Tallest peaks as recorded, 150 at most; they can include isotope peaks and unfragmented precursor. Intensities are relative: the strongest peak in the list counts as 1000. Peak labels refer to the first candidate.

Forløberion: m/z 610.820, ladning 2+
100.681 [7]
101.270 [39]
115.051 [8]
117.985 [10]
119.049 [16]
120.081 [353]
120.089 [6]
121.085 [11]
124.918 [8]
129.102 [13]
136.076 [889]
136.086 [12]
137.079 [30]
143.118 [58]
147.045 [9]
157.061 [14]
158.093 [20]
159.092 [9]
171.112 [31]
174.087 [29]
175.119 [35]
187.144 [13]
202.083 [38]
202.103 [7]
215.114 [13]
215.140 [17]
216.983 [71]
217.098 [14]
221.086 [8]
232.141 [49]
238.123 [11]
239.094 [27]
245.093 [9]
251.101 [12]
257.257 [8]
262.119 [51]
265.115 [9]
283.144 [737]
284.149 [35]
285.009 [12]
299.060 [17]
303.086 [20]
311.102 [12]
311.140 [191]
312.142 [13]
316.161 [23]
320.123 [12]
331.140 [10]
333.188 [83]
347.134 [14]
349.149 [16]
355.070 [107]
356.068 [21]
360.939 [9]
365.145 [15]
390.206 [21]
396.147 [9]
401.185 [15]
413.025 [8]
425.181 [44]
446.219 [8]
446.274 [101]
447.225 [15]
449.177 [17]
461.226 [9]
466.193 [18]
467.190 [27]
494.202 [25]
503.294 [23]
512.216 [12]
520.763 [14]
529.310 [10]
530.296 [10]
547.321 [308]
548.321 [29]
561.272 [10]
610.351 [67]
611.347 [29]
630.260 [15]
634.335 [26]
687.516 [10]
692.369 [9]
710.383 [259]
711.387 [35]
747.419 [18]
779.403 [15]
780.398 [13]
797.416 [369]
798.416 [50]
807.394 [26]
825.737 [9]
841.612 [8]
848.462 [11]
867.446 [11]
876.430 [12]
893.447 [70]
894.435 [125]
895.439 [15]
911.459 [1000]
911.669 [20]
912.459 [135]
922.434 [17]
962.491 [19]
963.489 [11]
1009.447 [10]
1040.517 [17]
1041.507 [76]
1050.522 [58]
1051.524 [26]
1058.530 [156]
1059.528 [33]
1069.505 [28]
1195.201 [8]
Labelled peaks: 175.119 y1 +R; 503.294 y4 +TIN; 634.335 y5 +M; 747.419 y6 +L; 848.462 y7 +T; 1050.522 y9 +SD; 171.112 b2 +AV; 158.093 y1-NH3; 143.118 a2; 1051.524 y9 13C
Call: AVSDTLMTINR (good)
Calculated mass: 1219.6231 Da
Cleavages seen: 6 of 10
Stretches of unproven order: A1-V2, S3-D4, T8-N10
Likely co-fragmented peptide: YFNSYTLTGR, charge 2, m/z 611.30; its peaks: 232.141 y2; 311.140 b2; 333.188 y3; 425.181 b3; 446.274 y4; 512.216 b4; 547.321 y5; 710.383 y6; 797.416 y7; 911.459 y8; 1058.530 y9

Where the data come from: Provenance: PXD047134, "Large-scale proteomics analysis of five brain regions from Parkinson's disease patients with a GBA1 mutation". This sample is of Homo sapiens origin. The sample: material: brain tissue; clinical group: idiopathic Parkinson's disease. Digestion enzyme: trypsin. Fragment spectra were generated by HCD and measured on Q Exactive HF.